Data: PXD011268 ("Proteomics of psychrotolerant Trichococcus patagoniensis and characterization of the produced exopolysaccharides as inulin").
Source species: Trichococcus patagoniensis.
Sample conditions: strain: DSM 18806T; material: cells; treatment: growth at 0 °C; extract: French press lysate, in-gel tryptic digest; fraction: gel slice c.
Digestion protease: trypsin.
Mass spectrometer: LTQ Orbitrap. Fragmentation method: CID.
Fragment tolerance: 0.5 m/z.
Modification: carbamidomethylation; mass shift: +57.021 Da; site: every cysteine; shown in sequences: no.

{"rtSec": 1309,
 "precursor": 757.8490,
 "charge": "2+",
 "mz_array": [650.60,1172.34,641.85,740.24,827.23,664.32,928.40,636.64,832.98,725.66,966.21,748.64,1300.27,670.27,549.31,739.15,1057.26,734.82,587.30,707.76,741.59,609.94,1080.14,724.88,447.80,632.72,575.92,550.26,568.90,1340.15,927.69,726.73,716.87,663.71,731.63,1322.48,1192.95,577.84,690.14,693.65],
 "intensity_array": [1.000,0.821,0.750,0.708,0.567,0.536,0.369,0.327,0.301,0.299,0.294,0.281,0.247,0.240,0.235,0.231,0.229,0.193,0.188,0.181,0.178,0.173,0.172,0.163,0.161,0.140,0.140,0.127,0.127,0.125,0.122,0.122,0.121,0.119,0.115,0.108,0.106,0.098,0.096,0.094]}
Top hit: TIQDETYDNLM(+15.99)R 0.99
Elemental formula: C62H99N17O25S
Error: +7.6 ppm
Bonds covered: 8 of 11
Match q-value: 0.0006
Protein: Putative zinc finger/helix-turn-helix YgiT family protein (C8U37_10252, A0A2T5IQ58)
Protein positions: 119-130
Ions assigned: y4 (549.31), b5 (587.30), y10-H2O²⁺ (641.85), y10²⁺ (650.60), y5 (664.32), b6-H2O (670.27), p-H2O²⁺ (748.64), y6 (827.23), y7 (928.40), b8 (966.21), y8 (1057.26), b9 (1080.14), y9 (1172.34), y10 (1300.27), b11-H2O (1322.48)